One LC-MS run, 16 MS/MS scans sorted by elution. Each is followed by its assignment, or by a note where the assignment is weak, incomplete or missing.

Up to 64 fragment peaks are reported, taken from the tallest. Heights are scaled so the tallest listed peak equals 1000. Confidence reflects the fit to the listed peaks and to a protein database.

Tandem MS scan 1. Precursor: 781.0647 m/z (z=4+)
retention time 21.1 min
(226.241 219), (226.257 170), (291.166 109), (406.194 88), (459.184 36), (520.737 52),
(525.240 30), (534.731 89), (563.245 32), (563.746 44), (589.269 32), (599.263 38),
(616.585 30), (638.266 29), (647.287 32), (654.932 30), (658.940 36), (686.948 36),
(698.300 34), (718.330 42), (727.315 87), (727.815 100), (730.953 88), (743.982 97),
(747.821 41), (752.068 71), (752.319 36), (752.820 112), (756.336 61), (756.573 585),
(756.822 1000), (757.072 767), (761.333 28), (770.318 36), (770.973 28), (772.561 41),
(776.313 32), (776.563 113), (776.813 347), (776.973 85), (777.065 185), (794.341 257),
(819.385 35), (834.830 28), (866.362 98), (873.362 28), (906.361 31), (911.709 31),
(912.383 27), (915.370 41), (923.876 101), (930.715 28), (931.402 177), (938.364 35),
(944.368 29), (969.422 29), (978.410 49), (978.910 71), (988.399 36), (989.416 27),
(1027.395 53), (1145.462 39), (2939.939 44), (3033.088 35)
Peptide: RNYSGTDHHGAAADYDDQT[Phospho]ETKSDN[Deamidated]GSK [0.90]
Modified residues: phosphorylation on T19 and deamidation on N25
Elemental formula: C122H182N39O56P
Calculated monoisotopic mass: 3120.2330 Da
Marked peaks:
  291.17 y3
  406.19 y4
  525.24 y10-H3PO4^2
  534.73 b9^2
  563.25 b10^2
  563.75 b10^2 13C
  589.27 y11-H3PO4^2
  638.27 y11^2
  658.94 b18^3
  718.33 y7-H2O
  727.32 b14^2
  727.82 b14^2 13C
  730.95 y20^3
  756.57 precursor-H3PO4^4
  756.82 precursor-H3PO4^4 13C
  757.07 precursor-H3PO4^4 13C2
  776.56 precursor-H2O^4
  776.81 precursor-NH3^4
  777.07 precursor-NH3^4 13C
  794.34 b7
  819.39 y8-H2O
  834.83 y14^2
  866.36 b16^2
  915.37 b17-NH3^2
  923.88 b17^2
  931.40 b8
  944.37 b25^3
  978.41 y19-H3PO4^2
  978.91 b18-H2O^2
  1027.40 y19^2

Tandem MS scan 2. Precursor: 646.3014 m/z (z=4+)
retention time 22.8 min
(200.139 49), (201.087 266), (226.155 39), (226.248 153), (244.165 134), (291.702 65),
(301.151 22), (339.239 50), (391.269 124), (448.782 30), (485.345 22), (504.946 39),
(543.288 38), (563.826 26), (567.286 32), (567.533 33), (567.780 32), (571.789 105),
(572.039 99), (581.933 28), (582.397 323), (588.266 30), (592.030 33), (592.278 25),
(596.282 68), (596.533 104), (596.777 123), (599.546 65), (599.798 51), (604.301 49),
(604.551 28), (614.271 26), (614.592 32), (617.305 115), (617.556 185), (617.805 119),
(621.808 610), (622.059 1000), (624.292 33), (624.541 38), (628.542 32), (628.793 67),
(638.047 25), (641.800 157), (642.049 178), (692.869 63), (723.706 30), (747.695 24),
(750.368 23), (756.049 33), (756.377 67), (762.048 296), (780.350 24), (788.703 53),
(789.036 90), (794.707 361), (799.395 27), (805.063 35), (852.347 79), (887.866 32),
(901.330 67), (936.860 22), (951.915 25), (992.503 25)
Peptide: AEN[Deamidated]GKTADS[Phospho]DKEETEDAKPLKPK [0.90]
Modified residues: deamidation on N3 and phosphorylation on S9
Elemental formula: C104H173N28O46P
Calculated monoisotopic mass: 2581.1796 Da
Marked peaks:
  200.14 internal AK
  201.09 b2
  226.16 y2-H2O
  244.17 y2
  291.70 y5^2
  301.15 internal N[Deamidated]GK
  339.24 internal KPL
  391.27 y7^2
  448.78 y8^2
  485.35 y4
  504.95 y13^3
  543.29 y14^3
  563.83 y10^2
  582.40 y5
  596.28 y21^4
  596.53 y21^4 13C
  621.81 precursor-H3PO4^4
  622.06 precursor-H3PO4^4 13C
  628.54 y22^4
  628.79 y22^4 13C
  641.80 precursor-H2O^4
  642.05 precursor-NH3^4
  692.87 y12^2
  780.35 b21^3
  794.71 y21^3
  852.35 b16-H3PO4^2
  887.87 b17-H3PO4^2
  901.33 b16^2
  936.86 b17^2
  951.92 b18-H3PO4^2
  992.50 y18-H3PO4^2

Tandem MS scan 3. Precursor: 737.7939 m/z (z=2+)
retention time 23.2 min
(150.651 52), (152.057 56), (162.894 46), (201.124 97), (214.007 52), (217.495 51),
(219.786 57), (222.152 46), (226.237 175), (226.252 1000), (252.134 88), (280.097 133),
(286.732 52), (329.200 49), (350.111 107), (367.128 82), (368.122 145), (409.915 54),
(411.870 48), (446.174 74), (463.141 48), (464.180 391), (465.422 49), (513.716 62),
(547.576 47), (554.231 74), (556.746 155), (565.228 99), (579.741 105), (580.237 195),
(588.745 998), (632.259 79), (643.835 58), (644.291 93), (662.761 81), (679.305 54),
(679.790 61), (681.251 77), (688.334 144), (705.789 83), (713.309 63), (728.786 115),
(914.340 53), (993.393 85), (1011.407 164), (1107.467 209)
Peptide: LSS[Phospho]PSDKDTPSM[Oxidation]N [0.99]
Modified residues: phosphorylation on S3 and oxidation on M12
Elemental formula: C55H92N15O28PS
Calculated monoisotopic mass: 1473.5695 Da
Marked peaks:
  201.12 b2
  280.10 y2
  350.11 b3-H2O
  367.13 y3
  368.12 b3
  446.17 y4-H2O
  464.18 y4
  554.23 y10^2
  565.23 y5
  588.75 y11-H3PO4^2
  632.26 y12-H3PO4^2
  644.29 internal PSDKDT
  662.76 b12-H2O^2
  681.25 y12^2
  705.79 precursor-CH4SO^2
  728.79 precursor-H2O^2
  993.39 b9-H2O
  1011.41 b9
  1107.47 y10

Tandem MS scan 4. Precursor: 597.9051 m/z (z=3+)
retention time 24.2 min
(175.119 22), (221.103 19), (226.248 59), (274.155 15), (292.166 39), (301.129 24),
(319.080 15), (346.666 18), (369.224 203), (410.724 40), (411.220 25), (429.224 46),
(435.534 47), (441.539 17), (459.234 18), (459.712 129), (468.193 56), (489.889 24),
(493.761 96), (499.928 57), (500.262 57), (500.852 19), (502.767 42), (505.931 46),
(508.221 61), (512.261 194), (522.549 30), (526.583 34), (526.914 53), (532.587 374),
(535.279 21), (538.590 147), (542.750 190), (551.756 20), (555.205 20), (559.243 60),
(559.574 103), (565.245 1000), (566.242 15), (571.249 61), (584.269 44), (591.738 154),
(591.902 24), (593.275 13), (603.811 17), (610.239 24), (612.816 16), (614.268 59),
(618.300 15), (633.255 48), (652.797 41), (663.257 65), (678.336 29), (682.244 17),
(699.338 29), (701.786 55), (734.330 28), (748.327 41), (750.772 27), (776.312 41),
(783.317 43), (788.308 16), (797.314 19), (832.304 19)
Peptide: KYHT[Phospho]PS[Phospho]PERS[Phospho]PPR [0.99]
Modified residues: phosphorylation on T4, phosphorylation on S6 and phosphorylation on S10
Elemental formula: C68H109N22O29P3
Calculated monoisotopic mass: 1790.6944 Da
Marked peaks:
  175.12 y1
  274.16 b2-H2O
  292.17 b2
  301.13 internal YH
  319.08 internal HT[Phospho]
  346.67 y5^2
  369.22 y3
  410.72 y7-H3PO4^2
  429.22 b3
  459.71 y7^2
  500.85 y11^3
  512.26 b4-H3PO4
  542.75 y9-H3PO4^2
  555.21 y12^3
  565.25 precursor-H3PO4^3
  591.74 y9^2
  591.90 precursor-H2O^3
  610.24 b4
  633.26 y10-H3PO4^2
  663.26 b10-H3PO4^2
  682.24 y10^2
  701.79 y11-H3PO4^2
  750.77 y11^2
  776.31 b6-H3PO4
  783.32 y12-H3PO4^2
  832.30 y12^2

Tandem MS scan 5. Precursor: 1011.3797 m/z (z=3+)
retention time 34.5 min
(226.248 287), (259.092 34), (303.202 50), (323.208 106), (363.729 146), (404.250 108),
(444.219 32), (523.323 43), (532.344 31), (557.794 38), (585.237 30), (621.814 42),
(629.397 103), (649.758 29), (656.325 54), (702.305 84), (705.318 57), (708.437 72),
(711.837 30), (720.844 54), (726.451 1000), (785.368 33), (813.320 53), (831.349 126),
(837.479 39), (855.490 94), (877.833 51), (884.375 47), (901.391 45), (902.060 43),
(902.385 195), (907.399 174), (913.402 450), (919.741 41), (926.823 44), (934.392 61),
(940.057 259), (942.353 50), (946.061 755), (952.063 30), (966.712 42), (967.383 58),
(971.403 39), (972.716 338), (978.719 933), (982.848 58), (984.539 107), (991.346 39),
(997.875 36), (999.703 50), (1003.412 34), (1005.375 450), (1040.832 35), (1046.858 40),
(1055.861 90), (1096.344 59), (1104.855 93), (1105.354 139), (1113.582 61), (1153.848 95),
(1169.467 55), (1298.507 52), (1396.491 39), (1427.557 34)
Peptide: EASREEEAS[Phospho]S[Phospho]EEES[Phospho]EEEEPPKTVGK [0.98]
Modified residues: phosphorylation on S9, phosphorylation on S10 and phosphorylation on S14
Elemental formula: C112H181N30O62P3
Calculated monoisotopic mass: 3031.1145 Da
Marked peaks:
  259.09 internal EE
  303.20 y3
  323.21 internal PPK
  363.73 y7^2
  404.25 y4
  444.22 b4
  523.32 internal PPKTV
  532.34 y5
  621.81 y11^2
  629.40 y6
  656.33 y12-H3PO4^2
  702.31 b6
  705.32 y12^2
  708.44 y7-H2O
  720.84 y13-H3PO4^2
  726.45 y7
  785.37 y14-H3PO4^2
  831.35 b7
  837.48 y8-H2O
  855.49 y8
  884.38 b8-H2O
  902.39 b8
  971.40 b9-H3PO4
  978.72 precursor-H3PO4^3
  984.54 y9
  1005.38 precursor-H2O^3
  1104.86 b18-H3PO4^2
  1105.35 b18-H3PO4^2 13C
  1113.58 y10
  1153.85 b18^2
  1396.49 b12-H3PO4

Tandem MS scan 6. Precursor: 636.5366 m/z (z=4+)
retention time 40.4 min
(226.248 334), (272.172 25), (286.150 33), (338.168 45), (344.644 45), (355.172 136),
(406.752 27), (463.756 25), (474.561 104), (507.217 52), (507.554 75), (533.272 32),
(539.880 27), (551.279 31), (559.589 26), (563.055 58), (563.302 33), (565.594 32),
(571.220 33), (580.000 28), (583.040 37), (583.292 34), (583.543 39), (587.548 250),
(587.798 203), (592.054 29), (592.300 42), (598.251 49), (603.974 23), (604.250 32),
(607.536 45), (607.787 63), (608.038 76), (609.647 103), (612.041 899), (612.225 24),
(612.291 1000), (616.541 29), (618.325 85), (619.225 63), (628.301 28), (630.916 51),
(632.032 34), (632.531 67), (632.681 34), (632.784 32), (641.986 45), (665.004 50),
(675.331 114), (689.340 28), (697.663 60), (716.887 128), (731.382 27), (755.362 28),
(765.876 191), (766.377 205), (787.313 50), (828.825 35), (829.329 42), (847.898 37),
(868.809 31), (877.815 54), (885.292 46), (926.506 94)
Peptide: RES[Phospho]PS[Phospho]PAKPSRPS[Phospho]PSQQTIPR [0.70]
Marked peaks:
  272.17 y2
  286.15 b2
  355.17 b3-H3PO4
  463.76 y8^2
  539.88 b13^3
  609.65 y16^3
  612.04 precursor-H3PO4^4
  612.29 precursor-H3PO4^4 13C
  619.23 b5-H3PO4
  628.30 b11-H3PO4^2
  632.03 precursor-H2O^4
  697.66 y18^3
  716.89 y13-H3PO4^2
  765.88 y13^2
  766.38 y13^2 13C
  787.31 b7-H3PO4
  885.29 b7
  926.51 y8

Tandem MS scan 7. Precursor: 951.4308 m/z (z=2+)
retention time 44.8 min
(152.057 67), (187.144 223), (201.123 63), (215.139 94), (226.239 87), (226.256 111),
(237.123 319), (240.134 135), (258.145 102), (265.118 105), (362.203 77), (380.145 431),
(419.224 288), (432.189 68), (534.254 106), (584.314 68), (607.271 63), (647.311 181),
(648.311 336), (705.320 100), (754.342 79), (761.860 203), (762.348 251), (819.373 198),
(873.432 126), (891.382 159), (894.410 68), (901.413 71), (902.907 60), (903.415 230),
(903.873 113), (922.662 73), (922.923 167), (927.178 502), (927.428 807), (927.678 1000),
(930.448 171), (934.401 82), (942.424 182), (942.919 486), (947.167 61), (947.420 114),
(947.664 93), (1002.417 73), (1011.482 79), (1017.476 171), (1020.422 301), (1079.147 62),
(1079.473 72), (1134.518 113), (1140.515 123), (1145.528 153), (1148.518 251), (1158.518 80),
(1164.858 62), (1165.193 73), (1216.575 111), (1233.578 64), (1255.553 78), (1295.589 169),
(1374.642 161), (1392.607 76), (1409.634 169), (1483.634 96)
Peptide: TYDLNFKEEN[Deamidated]NNGSQK [0.65]; else TYDLNFKEENNN[Deamidated]GSQK [0.35]
Marked peaks, assuming the first:
  237.12 a2
  258.15 y2-NH3
  265.12 b2
  362.20 y3
  380.15 b3
  419.22 y4
  534.25 internal FKEE
  607.27 b5
  647.31 y6
  705.32 y12^2
  754.34 b6
  761.86 y13^2
  819.37 y14^2
  891.38 y8
  942.42 precursor-H2O^2
  942.92 precursor-NH3^2
  1002.42 y9-H2O
  1011.48 b8
  1020.42 y9
  1140.52 b9
  1148.52 y10
  1255.55 b10
  1295.59 y11
  1392.61 y12-NH3
  1409.63 y12
  1483.63 b12

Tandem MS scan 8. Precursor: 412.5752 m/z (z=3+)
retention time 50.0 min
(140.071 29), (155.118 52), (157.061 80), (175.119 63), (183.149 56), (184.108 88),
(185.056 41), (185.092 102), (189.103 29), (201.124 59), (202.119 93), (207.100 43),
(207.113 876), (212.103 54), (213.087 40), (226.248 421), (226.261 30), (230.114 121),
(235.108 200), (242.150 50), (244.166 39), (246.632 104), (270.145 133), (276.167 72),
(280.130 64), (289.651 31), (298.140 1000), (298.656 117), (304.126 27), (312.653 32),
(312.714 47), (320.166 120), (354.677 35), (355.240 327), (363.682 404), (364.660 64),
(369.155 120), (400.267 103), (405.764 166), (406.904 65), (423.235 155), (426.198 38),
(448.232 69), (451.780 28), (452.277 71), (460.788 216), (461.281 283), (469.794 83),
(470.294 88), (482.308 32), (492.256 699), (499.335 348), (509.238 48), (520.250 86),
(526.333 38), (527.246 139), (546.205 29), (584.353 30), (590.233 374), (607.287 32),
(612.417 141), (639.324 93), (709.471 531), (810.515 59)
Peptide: S[Dehydrated]DLQTPLVRPK [0.60]; else SD[Dehydrated]LQTPLVRPK [0.30]
Marked peaks, assuming the first:
  157.06 a2
  185.06 b2
  202.12 internal QT-CO
  212.10 internal QT-H2O
  230.11 internal QT
  242.15 internal LQ
  244.17 y2
  270.15 a3
  280.13 b3-H2O
  298.14 b3
  355.24 y6^2
  400.27 y3
  405.76 y7^2
  426.20 b4
  460.79 y8-H2O^2
  461.28 y8-NH3^2
  469.79 y8^2
  470.29 y8^2 13C
  482.31 y4-NH3
  499.34 y4
  509.24 b5-H2O
  526.33 y9^2
  527.25 b5
  612.42 y5
  709.47 y6
  810.52 y7

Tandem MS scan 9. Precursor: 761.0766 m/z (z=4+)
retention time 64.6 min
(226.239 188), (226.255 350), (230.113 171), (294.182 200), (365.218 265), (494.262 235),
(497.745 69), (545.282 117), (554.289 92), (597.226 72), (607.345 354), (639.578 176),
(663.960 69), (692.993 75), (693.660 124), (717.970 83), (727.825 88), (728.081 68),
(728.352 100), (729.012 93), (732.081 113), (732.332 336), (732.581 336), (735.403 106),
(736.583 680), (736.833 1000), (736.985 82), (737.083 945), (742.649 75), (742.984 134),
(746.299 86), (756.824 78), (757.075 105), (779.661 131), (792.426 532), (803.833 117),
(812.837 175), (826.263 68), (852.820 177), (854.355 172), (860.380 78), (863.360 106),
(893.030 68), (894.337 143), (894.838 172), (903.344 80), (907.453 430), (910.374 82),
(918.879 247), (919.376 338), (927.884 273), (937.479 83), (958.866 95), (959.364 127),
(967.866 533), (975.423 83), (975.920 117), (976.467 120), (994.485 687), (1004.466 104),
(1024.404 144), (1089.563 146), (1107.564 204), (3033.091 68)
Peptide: KSNEN[Deamidated]GDT[Phospho]PNHPM[Oxidation]GQTELSDGQLEAFK [0.80]; else KSN[Deamidated]ENGDT[Phospho]PNHPM[Oxidation]GQTELSDGQLEAFK [0.05]
Marked peaks, assuming the first:
  230.11 b4^2
  294.18 y2
  365.22 y3
  494.26 y4
  497.75 y9^2
  545.28 y10-H2O^2
  554.29 y10^2
  607.35 y5
  735.40 y6
  736.58 precursor-H3PO4^4
  736.83 precursor-H3PO4^4 13C
  737.08 precursor-H3PO4^4 13C2
  746.30 b7
  756.82 precursor-NH3^4
  757.08 precursor-NH3^4 13C
  792.43 y7
  803.83 b15-H3PO4^2
  852.82 b15^2
  854.36 b16-H3PO4^2
  893.03 b24^3
  894.34 b16-H2O^2
  894.84 b16-NH3^2
  903.34 b16^2
  907.45 y8
  918.88 b17-H3PO4^2
  919.38 b17-H3PO4^2 13C
  958.87 b17-H2O^2
  959.36 b17-H2O^2 13C
  967.87 b17^2
  975.42 b18-H3PO4^2
  975.92 b18-H3PO4^2 13C
  976.47 y9-H2O
  994.49 y9
  1024.40 b18^2
  1089.56 y10-H2O
  1107.56 y10

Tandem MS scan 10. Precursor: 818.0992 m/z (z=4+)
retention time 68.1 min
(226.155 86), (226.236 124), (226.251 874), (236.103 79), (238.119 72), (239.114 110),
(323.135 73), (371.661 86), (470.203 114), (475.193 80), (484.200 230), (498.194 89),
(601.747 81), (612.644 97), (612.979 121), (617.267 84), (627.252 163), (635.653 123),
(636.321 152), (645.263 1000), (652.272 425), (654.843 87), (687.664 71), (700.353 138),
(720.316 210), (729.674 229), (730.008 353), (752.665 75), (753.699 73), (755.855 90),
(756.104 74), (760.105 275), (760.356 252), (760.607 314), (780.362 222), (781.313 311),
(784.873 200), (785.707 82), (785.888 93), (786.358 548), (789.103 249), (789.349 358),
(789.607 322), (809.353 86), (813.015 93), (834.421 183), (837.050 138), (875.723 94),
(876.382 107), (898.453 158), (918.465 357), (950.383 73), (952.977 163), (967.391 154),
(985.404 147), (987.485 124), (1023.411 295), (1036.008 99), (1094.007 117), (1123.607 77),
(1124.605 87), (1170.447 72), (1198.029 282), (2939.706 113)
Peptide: HTS[Phospho]N[Deamidated]GFPSSSPSS[Phospho]PAVMEGQPKPTPPEETK [0.90]
Modified residues: phosphorylation on S3, deamidation on N4 and phosphorylation on S13
Elemental formula: C133H207N35O55P2S
Calculated monoisotopic mass: 3268.3673 Da
Marked peaks:
  239.11 b2
  612.64 y17^3
  612.98 y17^3 13C
  627.25 b6-H3PO4
  654.84 y12^2
  700.35 y6
  729.67 y20^3
  730.01 y20^3 13C
  834.42 y15^2
  898.45 y8
  918.47 y17^2
  952.98 y18-H3PO4^2
  985.40 b10-H3PO4
  1094.01 y20^2
  1123.61 y10
  1124.61 y10 13C

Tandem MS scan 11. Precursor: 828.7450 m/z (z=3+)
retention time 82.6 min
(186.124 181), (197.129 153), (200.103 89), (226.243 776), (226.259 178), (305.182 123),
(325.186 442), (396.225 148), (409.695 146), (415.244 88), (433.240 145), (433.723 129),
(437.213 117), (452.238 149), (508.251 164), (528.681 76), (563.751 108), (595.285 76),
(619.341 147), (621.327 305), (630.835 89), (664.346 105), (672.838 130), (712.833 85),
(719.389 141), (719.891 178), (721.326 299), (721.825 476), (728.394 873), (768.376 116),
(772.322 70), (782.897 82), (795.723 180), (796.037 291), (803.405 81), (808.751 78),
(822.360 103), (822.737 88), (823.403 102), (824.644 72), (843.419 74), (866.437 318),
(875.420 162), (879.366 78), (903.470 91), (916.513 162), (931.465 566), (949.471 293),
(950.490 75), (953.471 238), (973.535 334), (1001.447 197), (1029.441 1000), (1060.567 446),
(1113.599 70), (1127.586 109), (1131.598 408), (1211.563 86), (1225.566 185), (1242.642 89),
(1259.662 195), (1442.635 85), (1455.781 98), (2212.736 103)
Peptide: HDAIASGS[Phospho]PLPVQASGSPLSVQASK [0.98]
Modified residues: phosphorylation on S8
Elemental formula: C103H171N30O39P
Calculated monoisotopic mass: 2483.2057 Da
Marked peaks:
  197.13 internal PV
  200.10 internal QA
  305.18 y3
  325.19 internal PVQ
  396.23 internal PVQA
  409.70 b9-H3PO4^2
  415.24 y8^2
  433.24 y4
  437.21 b4
  508.25 b5
  563.75 b11^2
  595.29 b6
  619.34 y6
  621.33 y13-H2O^2
  712.83 b14^2
  719.39 y15-H2O^2
  719.89 y15-H2O^2 13C
  721.33 b8-H3PO4
  728.39 y15^2
  822.74 precursor-H2O^3
  916.51 y9
  931.47 b10-H3PO4
  973.54 y10
  1001.45 a10
  1029.44 b10
  1060.57 y11
  1113.60 y12-H2O
  1127.59 b12-H3PO4
  1131.60 y12
  1225.57 b12
  1242.64 y13-NH3
  1259.66 y13
  1455.78 y15

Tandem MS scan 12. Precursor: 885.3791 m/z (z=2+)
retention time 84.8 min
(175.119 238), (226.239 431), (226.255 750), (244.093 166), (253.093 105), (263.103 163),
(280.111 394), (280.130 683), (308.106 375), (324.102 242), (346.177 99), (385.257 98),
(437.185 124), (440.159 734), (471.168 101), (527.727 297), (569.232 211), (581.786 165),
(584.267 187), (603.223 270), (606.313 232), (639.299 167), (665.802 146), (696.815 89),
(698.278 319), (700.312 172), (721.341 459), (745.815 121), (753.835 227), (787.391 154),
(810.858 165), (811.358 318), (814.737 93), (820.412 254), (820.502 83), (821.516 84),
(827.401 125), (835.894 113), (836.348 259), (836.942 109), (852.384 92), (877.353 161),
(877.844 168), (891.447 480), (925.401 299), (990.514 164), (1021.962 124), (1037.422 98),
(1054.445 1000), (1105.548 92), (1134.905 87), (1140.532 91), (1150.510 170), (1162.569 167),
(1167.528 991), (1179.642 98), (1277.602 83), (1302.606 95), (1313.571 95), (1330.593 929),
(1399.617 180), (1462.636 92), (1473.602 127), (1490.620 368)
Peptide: DSTHQELNELYC[Carbamidomethyl]FN [0.99]
Modified residues: carbamidomethylation on C12
Elemental formula: C75H108N20O28S
Calculated monoisotopic mass: 1768.7363 Da
Marked peaks:
  244.09 internal NE
  263.10 y2-NH3
  280.11 internal C[Carbamidomethyl]F-CO
  280.13 y2
  308.11 internal C[Carbamidomethyl]F
  324.10 internal YC[Carbamidomethyl]
  437.19 internal LYC[Carbamidomethyl]
  440.16 y3
  471.17 internal YC[Carbamidomethyl]F
  527.73 b9^2
  569.23 b5
  584.27 b10^2
  603.22 y4
  665.80 b11^2
  698.28 b6
  745.82 b12^2
  811.36 b7
  925.40 b8
  1037.42 b9-NH3
  1054.45 b9
  1150.51 b10-NH3
  1167.53 b10
  1313.57 b11-NH3
  1330.59 b11
  1462.64 a12
  1473.60 b12-NH3
  1490.62 b12

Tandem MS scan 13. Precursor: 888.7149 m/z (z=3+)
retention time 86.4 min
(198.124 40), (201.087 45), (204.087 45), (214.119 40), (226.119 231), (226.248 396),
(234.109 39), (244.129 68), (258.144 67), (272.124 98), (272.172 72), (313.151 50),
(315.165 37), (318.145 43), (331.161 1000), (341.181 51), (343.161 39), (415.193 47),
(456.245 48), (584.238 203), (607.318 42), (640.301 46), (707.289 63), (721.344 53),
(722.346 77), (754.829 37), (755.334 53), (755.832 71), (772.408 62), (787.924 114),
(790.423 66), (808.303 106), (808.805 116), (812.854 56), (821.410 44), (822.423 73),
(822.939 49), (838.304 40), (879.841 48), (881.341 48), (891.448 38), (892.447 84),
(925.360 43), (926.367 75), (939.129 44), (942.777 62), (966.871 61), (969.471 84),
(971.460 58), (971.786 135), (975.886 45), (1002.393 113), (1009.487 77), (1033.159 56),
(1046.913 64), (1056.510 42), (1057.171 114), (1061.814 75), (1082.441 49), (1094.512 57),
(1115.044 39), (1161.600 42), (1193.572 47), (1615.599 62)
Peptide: GQGYNN[Deamidated]GYANQDSNMYATAAAAVPGAS [0.45]; else GQGYN[Deamidated]NGYANQDSNMYATAAAAVPGAS [0.10]
Marked peaks, assuming the first:
  214.12 internal AAA
  226.12 internal PGA
  234.11 y3
  244.13 internal ATA
  313.15 y4-H2O
  315.17 internal ATAA
  331.16 y4
  838.30 b8-NH3
  926.37 b9
  1615.60 b15

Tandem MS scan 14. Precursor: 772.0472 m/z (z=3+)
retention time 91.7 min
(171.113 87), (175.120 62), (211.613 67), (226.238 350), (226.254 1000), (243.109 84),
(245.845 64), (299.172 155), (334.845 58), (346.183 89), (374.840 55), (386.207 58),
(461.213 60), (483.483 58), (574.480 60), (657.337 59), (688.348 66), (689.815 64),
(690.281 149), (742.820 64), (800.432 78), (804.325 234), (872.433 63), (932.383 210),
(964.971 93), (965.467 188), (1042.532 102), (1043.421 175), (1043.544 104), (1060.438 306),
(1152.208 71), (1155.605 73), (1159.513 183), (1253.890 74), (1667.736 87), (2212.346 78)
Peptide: AVQSPGFLNQLVQQNNN[Deamidated]DGNR [0.65]; else AVQSPGFLNQLVQQNN[Deamidated]NDGNR [0.30]
Marked peaks, assuming the first:
  171.11 b2
  175.12 y1
  243.11 internal NQ
  299.17 b3
  346.18 y3
  386.21 b4
  461.21 y4
  657.34 internal PGFLNQ
  690.28 y6
  800.43 b8
  804.33 y7
  932.38 y8
  964.97 y17^2
  965.47 y17^2 13C
  1042.53 b10
  1043.42 y9-NH3
  1043.54 b10 13C
  1060.44 y9
  1155.61 b11
  1159.51 y10

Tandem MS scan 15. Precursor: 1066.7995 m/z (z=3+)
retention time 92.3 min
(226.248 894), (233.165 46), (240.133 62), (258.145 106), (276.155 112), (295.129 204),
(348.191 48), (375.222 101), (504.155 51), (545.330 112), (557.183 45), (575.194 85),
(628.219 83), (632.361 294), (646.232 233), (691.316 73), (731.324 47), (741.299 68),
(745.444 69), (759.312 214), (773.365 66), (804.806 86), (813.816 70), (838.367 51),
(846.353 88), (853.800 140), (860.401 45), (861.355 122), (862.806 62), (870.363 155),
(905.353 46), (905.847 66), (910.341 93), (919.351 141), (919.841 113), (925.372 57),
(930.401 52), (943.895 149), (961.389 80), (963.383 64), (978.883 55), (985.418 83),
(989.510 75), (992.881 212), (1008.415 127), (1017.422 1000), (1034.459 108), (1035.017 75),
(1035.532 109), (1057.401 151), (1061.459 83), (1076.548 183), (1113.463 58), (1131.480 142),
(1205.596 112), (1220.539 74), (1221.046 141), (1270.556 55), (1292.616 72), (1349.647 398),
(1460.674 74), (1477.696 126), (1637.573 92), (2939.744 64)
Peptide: DN[Deamidated]GSEAAISDGLSC[Carbamidomethyl]TNQQGSESDEISGLVEK [0.90]
Modified residues: deamidation on N2 and carbamidomethylation on C14
Elemental formula: C126H204N36O59S
Calculated monoisotopic mass: 3197.3790 Da
Marked peaks:
  258.15 y2-H2O
  276.16 y2
  375.22 y3
  504.16 b5
  545.33 y5
  557.18 b6-H2O
  575.19 b6
  628.22 b7-H2O
  632.36 y6
  646.23 b7
  731.32 a8
  741.30 b8-H2O
  745.44 y7
  759.31 b8
  846.35 b9
  860.40 y16^2
  961.39 b10
  989.51 y9
  1034.46 y19^2
  1076.55 y10
  1113.46 b12-H2O
  1131.48 b12
  1205.60 y11
  1220.54 y23^2
  1221.05 y23^2 13C
  1292.62 y12
  1349.65 y13
  1460.67 y14-NH3
  1477.70 y14

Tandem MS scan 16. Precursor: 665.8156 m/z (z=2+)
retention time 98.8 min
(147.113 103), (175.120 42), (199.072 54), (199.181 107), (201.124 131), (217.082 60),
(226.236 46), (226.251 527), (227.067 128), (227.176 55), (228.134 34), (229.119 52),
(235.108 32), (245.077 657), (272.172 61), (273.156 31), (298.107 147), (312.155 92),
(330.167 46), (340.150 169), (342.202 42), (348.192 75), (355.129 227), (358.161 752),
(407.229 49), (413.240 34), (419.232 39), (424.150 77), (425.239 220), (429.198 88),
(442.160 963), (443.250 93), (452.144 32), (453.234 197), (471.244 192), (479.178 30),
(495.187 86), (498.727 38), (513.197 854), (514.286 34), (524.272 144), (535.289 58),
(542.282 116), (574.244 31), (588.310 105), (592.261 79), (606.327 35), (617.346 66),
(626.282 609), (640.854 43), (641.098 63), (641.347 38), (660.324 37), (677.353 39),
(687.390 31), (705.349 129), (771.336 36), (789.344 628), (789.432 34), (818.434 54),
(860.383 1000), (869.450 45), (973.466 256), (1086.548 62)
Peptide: EDLIAYLASGC[Trioxidation]K [0.90]
Modified residues: trioxidation on C11
Elemental formula: C56H91N13O22S
Calculated monoisotopic mass: 1329.6122 Da
Marked peaks:
  147.11 y1
  199.18 internal LI-CO
  201.12 internal DL-CO
  217.08 a2
  227.07 b2-H2O
  227.18 internal LI
  229.12 internal DL
  235.11 internal AY
  245.08 b2
  298.11 y2
  330.17 a3
  340.15 b3-H2O
  342.20 internal DLI
  348.19 internal IAY
  355.13 y3
  358.16 b3
  413.24 internal DLIA
  419.23 internal AYLA
  424.15 y4-H2O
  442.16 y4
  443.25 a4
  453.23 b4-H2O
  471.24 b4
  495.19 y5-H2O
  513.20 y5
  514.29 a5
  524.27 b5-H2O
  542.28 b5
  626.28 y6
  677.35 a6
  705.35 b6
  771.34 y7-H2O
  789.34 y7
  818.43 b7
  860.38 y8
  973.47 y9
  1086.55 y10

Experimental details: The sample comes from Arabidopsis thaliana. Digestion protease: trypsin. Instrument used: Q Exactive. Fragmentation used: HCD.